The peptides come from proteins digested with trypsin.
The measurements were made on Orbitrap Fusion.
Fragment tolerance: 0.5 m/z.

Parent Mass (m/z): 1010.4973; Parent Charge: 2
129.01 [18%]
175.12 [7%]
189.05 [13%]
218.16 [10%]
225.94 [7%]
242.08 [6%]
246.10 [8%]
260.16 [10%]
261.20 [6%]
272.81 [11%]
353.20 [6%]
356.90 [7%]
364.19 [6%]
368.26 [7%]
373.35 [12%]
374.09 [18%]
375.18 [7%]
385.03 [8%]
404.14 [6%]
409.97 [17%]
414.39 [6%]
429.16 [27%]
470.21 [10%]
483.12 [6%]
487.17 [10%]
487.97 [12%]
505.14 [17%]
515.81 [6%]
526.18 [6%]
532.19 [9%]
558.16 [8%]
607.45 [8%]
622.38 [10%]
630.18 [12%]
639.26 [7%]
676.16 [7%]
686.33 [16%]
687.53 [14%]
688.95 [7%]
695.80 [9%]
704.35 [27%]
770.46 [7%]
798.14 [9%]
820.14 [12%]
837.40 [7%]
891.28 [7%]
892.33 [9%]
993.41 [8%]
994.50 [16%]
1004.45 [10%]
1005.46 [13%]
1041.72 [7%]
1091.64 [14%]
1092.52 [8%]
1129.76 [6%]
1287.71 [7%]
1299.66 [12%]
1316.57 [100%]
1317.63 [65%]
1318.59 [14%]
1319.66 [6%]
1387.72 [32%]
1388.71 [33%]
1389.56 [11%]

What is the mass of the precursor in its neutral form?
2018.980 Da, calculated as (m/z − 1.00728) × 2.

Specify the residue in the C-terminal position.
Arginine (R)

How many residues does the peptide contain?
20 amino acid residues.

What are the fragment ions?
y13 at 1316.57; y13 iso1 at 1317.63; y14 iso1 at 1388.71; y14 at 1387.72; b7 at 704.35; b4 or y3 at 374.09; b5 at 505.14; b7-H2O at 686.33; y11 at 1091.64; b2 at 189.05; y8 at 820.14; y13-NH3 at 1299.66; b5-NH3 at 487.97; b3 at 260.16; y10 at 1004.45; b5-H2O at 487.17; y5 at 532.19; y2 at 246.10; y11 iso1 at 1092.52; y1 at 175.12; b13 at 1287.71; y9 at 891.28; a7 at 676.16; b3-H2O at 242.08; b11 at 1129.76

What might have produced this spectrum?
TSANMKAPQSLASSNSAQAR, 0.99